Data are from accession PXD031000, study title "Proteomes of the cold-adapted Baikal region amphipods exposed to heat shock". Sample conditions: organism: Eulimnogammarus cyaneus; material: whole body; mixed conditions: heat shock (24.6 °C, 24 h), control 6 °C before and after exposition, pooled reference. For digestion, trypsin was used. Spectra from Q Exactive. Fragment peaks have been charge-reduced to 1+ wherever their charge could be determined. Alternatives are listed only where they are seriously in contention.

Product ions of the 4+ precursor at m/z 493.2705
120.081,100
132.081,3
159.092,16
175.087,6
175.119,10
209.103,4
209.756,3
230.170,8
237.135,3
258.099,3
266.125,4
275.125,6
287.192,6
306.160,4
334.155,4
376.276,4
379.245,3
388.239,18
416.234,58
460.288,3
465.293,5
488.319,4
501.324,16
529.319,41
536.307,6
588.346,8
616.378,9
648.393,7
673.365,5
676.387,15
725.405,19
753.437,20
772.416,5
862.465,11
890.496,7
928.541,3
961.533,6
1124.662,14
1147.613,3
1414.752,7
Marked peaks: imm(F) = 120.081, imm(W) = 159.092, y(1)+ = 175.119, internal AH = 209.103, cleaved tag = 230.170, internal HQ = 266.125, internal HH = 275.125, b(1)+ = 287.192, internal FW-CO = 306.160, internal FW = 334.155, a(2)+ = 388.239, b(2)+ = 416.234, y(4)+ = 488.319, a(3)+ = 501.324, b(3)+ = 529.319, y(5)+ = 616.378, a(4)+ = 648.393, b(4)+ = 676.387, y(6)+ = 753.437, y(7)+ = 890.496, y(8)+ = 961.533, y(9)+ = 1147.613
Leading candidate: [TMT6plex]-GELFFWAHHQLTVR 99%
Mods: a TMT 6/10/11-plex tag on the N-terminus
Formula: C91[13C]4H137N24[15N]O21
Precursor error: +0.2 ppm
Bonds covered: 11 of 13
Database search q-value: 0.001